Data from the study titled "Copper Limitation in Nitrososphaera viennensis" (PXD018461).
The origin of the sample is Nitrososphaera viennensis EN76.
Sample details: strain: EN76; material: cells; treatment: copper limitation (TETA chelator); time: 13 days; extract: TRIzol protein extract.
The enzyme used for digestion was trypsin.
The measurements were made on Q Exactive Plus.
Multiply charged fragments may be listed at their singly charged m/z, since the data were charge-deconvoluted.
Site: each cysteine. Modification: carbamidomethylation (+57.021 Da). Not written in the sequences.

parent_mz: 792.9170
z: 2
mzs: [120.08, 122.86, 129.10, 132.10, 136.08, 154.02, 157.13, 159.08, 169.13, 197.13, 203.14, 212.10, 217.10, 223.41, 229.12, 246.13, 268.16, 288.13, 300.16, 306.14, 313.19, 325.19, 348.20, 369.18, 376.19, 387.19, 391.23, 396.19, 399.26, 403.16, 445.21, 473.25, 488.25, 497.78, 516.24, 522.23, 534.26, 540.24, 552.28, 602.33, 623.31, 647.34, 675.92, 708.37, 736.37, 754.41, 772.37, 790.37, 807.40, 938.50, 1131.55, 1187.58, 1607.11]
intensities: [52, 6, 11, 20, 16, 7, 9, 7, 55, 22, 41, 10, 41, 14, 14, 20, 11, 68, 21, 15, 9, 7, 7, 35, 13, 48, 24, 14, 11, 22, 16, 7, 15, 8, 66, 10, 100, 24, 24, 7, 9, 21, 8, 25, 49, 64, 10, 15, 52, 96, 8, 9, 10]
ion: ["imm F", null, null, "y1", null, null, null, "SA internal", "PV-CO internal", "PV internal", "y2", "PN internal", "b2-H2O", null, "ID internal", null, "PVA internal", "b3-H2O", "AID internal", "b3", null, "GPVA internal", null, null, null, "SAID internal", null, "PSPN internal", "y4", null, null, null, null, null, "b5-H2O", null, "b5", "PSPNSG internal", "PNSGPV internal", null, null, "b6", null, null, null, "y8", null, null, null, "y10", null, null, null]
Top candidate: FSAIDIPSPNSGPVAL
P(correct): 90%
Modifications: none
Elemental formula: C72H113N17O23
Precursor error: -0.0 ppm
Intensity explained: 65%
Bond coverage: 7 of 15
Protein: Copper resistance protein CopC/CopD (NVIE_014310, A0A060HR63)
Protein positions: 748-763
Taxon: Nitrososphaera viennensis
Stretches of unproven order: F1-A3, I4-D5, P7-S8, P9-G12, P13-V14